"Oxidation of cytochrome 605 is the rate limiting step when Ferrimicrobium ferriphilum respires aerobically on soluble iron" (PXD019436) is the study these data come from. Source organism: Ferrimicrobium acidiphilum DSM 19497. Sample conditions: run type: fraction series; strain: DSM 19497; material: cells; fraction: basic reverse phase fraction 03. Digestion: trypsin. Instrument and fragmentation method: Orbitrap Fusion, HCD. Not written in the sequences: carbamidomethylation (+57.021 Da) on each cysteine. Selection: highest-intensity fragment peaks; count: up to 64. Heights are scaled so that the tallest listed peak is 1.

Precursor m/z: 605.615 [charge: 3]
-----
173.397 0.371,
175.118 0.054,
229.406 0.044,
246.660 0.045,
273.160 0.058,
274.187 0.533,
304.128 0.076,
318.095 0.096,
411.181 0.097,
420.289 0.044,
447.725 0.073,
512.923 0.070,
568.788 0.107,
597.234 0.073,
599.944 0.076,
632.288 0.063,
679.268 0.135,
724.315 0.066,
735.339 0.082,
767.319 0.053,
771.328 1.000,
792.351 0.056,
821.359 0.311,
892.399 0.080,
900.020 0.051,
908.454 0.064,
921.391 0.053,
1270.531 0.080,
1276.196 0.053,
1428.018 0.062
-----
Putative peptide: YDREDLESFDRN(+0.98)VR [probable, 90%]
Elemental formula: C76H115N23O29
Cleavages seen: 6 of 13
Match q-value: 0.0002
Precursor neutral mass: 1813.823 Da
Order taken from the database: Y1-D5, S8-D10, R11-N12
Fragment matches: y1 at 175.118, y4++ at 273.160, y2 at 274.187, y7++ at 447.725, y9++ at 568.788, parent-NH3+++ at 599.944, b5 at 679.268, b12++ at 771.328, b6 at 792.351, b7 at 921.391, b10 at 1270.531